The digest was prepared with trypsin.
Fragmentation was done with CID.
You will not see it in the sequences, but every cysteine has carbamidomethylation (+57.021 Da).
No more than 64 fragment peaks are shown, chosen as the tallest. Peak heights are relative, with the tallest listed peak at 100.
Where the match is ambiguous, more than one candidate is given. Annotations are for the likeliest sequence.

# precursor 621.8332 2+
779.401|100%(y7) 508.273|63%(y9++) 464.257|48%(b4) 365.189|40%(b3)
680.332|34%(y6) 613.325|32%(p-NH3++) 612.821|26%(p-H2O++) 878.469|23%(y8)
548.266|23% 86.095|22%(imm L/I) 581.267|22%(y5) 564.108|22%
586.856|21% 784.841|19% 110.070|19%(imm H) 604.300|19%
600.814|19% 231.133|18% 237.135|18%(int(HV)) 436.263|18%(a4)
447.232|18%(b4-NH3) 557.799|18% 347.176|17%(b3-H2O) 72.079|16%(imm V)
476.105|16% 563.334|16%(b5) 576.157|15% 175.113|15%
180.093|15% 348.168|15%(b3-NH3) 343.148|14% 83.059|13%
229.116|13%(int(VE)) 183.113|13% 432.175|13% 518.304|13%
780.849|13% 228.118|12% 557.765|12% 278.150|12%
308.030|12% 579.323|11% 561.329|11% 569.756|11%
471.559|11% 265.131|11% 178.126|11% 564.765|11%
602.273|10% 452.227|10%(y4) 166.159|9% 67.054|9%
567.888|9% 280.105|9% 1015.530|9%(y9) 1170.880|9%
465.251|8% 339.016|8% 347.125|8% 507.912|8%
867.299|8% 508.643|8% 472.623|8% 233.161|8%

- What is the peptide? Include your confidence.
    LNHVVVEYGGR, probability 0.99

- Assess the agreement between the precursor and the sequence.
  Calc. m/z 621.8331, error +0.1 ppm.

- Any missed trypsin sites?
  Zero missed sites.

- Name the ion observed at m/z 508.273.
  The signal at m/z 508.273 is annotated y9++: the last 9 residues (HVVVEYGGR), charge 2+.